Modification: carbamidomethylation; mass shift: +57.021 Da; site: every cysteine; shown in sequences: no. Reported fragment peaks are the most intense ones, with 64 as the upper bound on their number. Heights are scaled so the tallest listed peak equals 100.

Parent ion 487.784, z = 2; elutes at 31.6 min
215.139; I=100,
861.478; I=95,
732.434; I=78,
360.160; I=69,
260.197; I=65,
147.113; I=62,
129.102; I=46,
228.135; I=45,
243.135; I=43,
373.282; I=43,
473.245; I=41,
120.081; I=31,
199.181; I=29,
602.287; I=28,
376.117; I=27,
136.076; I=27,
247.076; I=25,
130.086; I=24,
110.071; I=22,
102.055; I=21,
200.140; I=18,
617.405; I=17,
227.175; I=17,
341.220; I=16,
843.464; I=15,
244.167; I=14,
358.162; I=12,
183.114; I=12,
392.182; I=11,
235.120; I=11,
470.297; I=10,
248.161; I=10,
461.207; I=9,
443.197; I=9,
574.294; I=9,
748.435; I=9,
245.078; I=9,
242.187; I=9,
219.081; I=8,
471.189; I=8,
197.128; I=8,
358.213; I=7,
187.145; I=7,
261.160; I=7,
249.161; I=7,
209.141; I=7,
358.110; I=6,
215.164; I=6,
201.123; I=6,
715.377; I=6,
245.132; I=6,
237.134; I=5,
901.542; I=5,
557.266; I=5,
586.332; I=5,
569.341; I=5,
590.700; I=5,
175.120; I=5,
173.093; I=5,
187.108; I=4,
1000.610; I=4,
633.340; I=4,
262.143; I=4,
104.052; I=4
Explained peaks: a2 = 215.14; y7 = 861.48; y6 = 732.43; DMI internal = 360.16; y2 = 260.20; y1 = 147.11; y1-H2O = 129.10; b2 = 243.14; y3 = 373.28; DMIL internal = 473.25; IL-CO internal = 199.18; b5 = 602.29; EDM internal = 376.12; DM internal = 247.08; y1-NH3 = 130.09; E immonium = 102.06; y5 = 617.41; IL internal = 227.18; y7-H2O = 843.46; b3 = 358.16; a5 = 574.29; ED internal = 245.08; y2-H2O = 242.19; DM-CO internal = 219.08; b4-H2O = 471.19; EDM-H2O internal = 358.11; b6 = 715.38; MI internal = 245.13; M immonium = 104.05
Candidates:
  IEDMILIK | very strong, 99%
PTMs: none
Elemental formula: C44H79N9O13S
Monoisotopic mass: 973.5518 Da
Explained intensity: 72%
Bond coverage: 6 of 7
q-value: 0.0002
Order not fixed by the main ion series: M4-I5

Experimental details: Sample conditions: organism: Plasmodium falciparum; strain: NF54; extract: streptavidin pull-down of biotinylated proteins; method: nanoLC-MS/MS Orbitrap Exploris 480 DDA positive mode. Enzymatic digestion was performed using trypsin. Fragmentation used: HCD.